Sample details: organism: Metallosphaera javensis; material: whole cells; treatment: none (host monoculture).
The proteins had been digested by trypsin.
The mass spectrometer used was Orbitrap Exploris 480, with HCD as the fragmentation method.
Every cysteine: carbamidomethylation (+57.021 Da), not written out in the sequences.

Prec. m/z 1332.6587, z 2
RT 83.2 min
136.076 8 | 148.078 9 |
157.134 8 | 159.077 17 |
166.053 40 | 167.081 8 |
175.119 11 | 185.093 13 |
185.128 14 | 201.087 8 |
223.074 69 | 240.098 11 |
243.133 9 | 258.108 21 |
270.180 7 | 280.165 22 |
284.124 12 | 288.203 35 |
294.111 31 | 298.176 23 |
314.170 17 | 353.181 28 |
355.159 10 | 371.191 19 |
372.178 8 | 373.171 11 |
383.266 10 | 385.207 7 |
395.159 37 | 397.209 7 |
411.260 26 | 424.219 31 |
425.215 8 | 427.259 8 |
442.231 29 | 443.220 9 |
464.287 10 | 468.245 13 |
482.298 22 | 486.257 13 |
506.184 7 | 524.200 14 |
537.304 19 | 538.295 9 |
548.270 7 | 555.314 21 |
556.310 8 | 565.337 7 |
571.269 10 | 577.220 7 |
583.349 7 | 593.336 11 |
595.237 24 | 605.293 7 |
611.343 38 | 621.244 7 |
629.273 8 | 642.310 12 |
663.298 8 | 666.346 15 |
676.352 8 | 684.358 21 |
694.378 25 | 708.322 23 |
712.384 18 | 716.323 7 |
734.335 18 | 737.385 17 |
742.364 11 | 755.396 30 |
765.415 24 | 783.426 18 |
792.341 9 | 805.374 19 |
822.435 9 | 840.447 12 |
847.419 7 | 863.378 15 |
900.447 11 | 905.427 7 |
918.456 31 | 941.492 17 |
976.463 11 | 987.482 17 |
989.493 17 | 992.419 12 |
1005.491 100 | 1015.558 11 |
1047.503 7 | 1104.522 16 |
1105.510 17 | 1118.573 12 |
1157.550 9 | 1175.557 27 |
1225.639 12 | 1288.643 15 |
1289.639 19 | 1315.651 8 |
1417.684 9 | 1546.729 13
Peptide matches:
#1 EQLAIEAYADALEEIPSILAETAGM(+15.99) (90%)
PTMs: oxidation on M25
Elemental formula: C116H186N26O43S
Theoretical neutral mass: 2663.2888 Da
Error: +5.3 ppm
Intensity explained: 66%
Cleavages seen: 21 of 24
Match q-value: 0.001
Peptide ends: one end was not made by the enzyme
Peak identities: y1 = 166.053 | y2 = 223.074 | y3 = 294.111 | y4 = 395.159 | y5 = 524.200 | y6 = 595.237 | y7 = 708.322 | y10 = 1005.491 | y11 = 1118.573 | b2 = 258.108 | b3 = 371.191 | b4 = 442.231 | b5 = 555.314 | b6 = 684.358 | b7 = 755.396 | b8 = 918.456 | b9 = 989.493 | b10 = 1104.522 | b11 = 1175.557 | b12 = 1288.643 | b13 = 1417.684 | b14 = 1546.729 | y2-CH4SO = 159.077 | y10-CH4SO = 941.492 | y10-H2O = 987.482 | b2-H2O = 240.098 | b3-H2O = 353.181 | b4-H2O = 424.219 | b5-H2O = 537.304 | b6-H2O = 666.346 | b7-H2O = 737.385 | b8-H2O = 900.447 | b11-H2O = 1157.550 | int. LA-CO = 157.134 | int. PS-H2O = 167.081 | int. PS = 185.093 | int. LA = 185.128 | int. EA = 201.087 | int. IE = 243.133 | int. IPS-H2O = 280.165 | int. IPS = 298.176 | int. AIE = 314.170 | int. LEE = 372.178 | int. AETA = 373.171 | int. AIEA = 385.207 | int. IPSI = 411.260 | int. PSILA = 482.298 | int. PSILAE = 611.343 | Y immonium = 136.076 | b12+i = 1289.639